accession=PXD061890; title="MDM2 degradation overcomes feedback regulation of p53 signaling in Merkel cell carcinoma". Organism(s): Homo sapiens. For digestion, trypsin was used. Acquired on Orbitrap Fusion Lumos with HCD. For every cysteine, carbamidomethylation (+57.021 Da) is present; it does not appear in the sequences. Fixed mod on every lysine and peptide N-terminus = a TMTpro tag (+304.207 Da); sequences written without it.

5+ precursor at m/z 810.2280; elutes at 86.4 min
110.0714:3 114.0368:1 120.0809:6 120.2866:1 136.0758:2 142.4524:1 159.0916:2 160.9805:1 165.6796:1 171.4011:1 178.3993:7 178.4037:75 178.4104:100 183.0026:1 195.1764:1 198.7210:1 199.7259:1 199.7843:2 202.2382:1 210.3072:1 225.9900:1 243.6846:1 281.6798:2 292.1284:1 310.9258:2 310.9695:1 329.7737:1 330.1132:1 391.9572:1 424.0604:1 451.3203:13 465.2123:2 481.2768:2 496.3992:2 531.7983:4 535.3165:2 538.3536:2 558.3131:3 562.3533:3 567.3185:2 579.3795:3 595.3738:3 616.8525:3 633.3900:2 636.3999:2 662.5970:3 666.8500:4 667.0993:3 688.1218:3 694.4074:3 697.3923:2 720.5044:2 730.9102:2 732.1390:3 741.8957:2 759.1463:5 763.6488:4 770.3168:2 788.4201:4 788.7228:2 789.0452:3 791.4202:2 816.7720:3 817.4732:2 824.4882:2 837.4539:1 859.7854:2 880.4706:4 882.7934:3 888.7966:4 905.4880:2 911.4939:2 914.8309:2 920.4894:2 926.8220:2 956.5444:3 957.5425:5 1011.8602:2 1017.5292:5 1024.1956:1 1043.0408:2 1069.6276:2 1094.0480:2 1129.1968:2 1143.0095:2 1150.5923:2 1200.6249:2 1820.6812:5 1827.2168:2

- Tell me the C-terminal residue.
  Lysine, symbol K.

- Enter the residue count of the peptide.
  Residue count: 31.

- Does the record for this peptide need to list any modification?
  No, nothing to report.

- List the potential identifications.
  TIFTGHTAVVEDVSWHLLHESLFGSVADDQK
Chance of being right: 99%
Also possible: none in contention

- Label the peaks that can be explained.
  451.3203: y1 | 579.3795: y2 | 694.4074: y3 | 880.4706: y5 | 824.4882: b5 | 481.2768: b6++ | 531.7983: b7++ | 567.3185: b8++ | 616.8525: b9++ | 730.9102: b11++ | 788.4201: b12++ | 1043.0408: b16++ | 816.7720: b19+++ | 859.7854: b20+++ | 888.7966: b21+++ | 562.3533: y2-NH3 | 281.6798: y2-NH3++ | 791.4202: y4-H2O | 558.3131: b8-H2O++ | 110.0714: H immonium | 120.0809: F immonium | 159.0916: W immonium

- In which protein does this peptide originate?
  Histone-binding protein RBBP4 (RBBP4, Q09028), residues 221 to 251.

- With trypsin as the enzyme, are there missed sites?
  No site was missed.

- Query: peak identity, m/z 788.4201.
  The peak at m/z 788.4201 belongs to b12++, i.e. the first 12 residues (TIFTGHTAVVED), charge 2+.

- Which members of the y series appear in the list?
  y1, y2, y3 and y5.